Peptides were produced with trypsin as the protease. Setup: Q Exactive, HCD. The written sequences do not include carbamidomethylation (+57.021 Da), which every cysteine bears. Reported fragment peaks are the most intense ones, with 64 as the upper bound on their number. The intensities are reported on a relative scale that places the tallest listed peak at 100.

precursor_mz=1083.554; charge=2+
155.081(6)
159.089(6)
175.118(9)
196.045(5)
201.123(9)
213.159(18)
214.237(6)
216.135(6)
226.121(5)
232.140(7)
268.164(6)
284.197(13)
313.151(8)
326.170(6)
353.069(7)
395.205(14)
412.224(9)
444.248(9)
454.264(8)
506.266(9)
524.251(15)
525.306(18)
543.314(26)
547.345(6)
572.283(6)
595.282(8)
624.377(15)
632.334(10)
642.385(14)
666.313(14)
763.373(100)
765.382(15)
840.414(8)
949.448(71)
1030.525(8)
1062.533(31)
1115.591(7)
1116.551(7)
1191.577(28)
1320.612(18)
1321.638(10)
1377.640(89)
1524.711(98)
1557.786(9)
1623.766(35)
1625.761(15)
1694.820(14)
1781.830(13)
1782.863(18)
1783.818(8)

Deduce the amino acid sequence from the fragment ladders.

Precursor (2+) at m/z 1083.554: neutral mass 2165.093 Da.

The y series is read from the C-terminus and starts from water plus a proton (19.018):
y1 175.118: +156.100 = R
y2 232.140: +57.022 = G
y3 395.205: +163.065 = Y
y4 524.251: +129.046 = E
y5 595.282: +71.031 = A
y6 666.313: +71.031 = A
y7 763.373: +97.060 = P
y8 949.448: +186.075 = W
y9 1062.533: +113.085 = L/I
y10 1191.577: +129.044 = E
y11 1320.612: +129.035 = E
y12 1377.640: +57.028 = G
y13 1524.711: +147.071 = F
y14 1623.766: +99.055 = V
y15 1694.820: +71.054 = A
The last y ion falls 471.28 short of MH+, which corresponds to an unassigned stretch

b ladder as read from the N-terminus, with a proton (1.007) as the base:
b2 213.159: +212.152 = maybe L/I + V; order not shown
b3 284.197: +71.038 = A
b? 543.314: +259.117 = maybe C(+57.02) + V, or K + M, or M + Q; order not shown
b? 642.385: +99.071 = V

b 284.197 plus y 1694.820 differs from the neutral mass plus two protons by 188.09 = maybe S + T; order not shown

These singly charged ions give only part of the sequence: <gap 212.152>A<gap 188.09>AVFGEELWPAAEYGR. L stands for leucine or isoleucine, which have the same mass.

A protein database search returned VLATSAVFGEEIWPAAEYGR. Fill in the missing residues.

- VL: calculated 212.152, observed 212.152
- TS: calculated 188.080, observed 188.09
Calculated mass 2165.079 Da; observed 2165.093 Da.

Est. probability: 90%
Assigned peaks:
mz,ion
175.12,y1
232.14,y2
395.21,y3
524.25,y4
595.28,y5
666.31,y6
763.37,y7
949.45,y8
1062.53,y9
1191.58,y10
1320.61,y11
1377.64,y12
1524.71,y13
1623.77,y14
1694.82,y15
1781.83,y16
213.16,b2
284.20,b3
543.31,b6
642.39,b7
454.26,b5-H2O
525.31,b6-H2O
624.38,b7-H2O
159.09,immonium W